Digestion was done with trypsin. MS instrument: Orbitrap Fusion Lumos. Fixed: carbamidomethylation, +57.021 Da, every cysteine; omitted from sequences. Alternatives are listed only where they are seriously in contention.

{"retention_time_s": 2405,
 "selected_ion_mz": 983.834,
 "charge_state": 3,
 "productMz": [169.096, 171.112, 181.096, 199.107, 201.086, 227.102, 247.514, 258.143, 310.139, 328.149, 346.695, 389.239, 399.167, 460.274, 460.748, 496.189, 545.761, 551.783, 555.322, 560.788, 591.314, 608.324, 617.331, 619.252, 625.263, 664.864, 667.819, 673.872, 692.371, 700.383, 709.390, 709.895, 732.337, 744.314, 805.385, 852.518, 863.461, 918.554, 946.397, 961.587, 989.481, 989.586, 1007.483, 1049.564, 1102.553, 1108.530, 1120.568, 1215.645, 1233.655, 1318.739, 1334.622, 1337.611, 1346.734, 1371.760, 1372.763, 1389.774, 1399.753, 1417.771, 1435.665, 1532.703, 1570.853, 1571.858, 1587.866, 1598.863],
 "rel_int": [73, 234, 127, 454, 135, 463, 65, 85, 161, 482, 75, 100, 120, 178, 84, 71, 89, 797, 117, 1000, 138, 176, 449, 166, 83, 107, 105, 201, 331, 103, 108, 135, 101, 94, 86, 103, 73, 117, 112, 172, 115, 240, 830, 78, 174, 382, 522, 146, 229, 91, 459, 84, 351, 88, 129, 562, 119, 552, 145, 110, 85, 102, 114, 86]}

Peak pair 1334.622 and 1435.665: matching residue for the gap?
The gap equals 101.043 and corresponds to threonine (T), which has a residue mass of 101.048.

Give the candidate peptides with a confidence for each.
EALDHGLRIDILAPTPETPSMTMALEK (prob. 99%)

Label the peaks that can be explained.
169.096 [int. AP], 171.112 [int. GL], 181.096 [int. PT-H2O], 199.107 [int. PT], 201.086 [b2], 227.102 [int. PE], 258.143 [y2-H2O], 310.139 [int. TPE-H2O], 328.149 [int. TPE], 389.239 [y3], 460.274 [y4], 545.761 [y10-H2O^2], 551.783 [b10-H2O^2], 560.788 [b10^2], 591.314 [y5], 608.324 [b11-H2O^2], 617.331 [b11^2], 619.252 [int. PSMTMA], 664.864 [b12-H2O^2], 667.819 [y12^2], 673.872 [b12^2], 700.383 [b13-H2O^2], 709.390 [b13^2], 709.895 [b13^2+i], 805.385 [y7-H2O], 989.481 [y9-H2O], 1007.483 [y9], 1102.553 [b10-H2O], 1108.530 [y10], 1120.568 [b10], 1215.645 [b11-H2O], 1233.655 [b11], 1318.739 [a12], 1334.622 [y12], 1346.734 [b12], 1389.774 [a13], 1399.753 [b13-H2O], 1417.771 [b13], 1435.665 [y13], 1598.863 [b15-NH3]

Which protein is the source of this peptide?
Uroporphyrinogen-III synthase (Fjoh_0556, A5FMI7), residues 214 to 240.

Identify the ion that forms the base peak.
The peak at m/z 560.788 is the ion b10^2, which here means the first 10 residues (EALDHGLRID), charge 2+.

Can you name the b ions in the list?
b2, b10, b11, b12 and b13.

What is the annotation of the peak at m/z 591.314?
The m/z 591.314 peak is y5, meaning the last 5 residues (MALEK), charge 1+.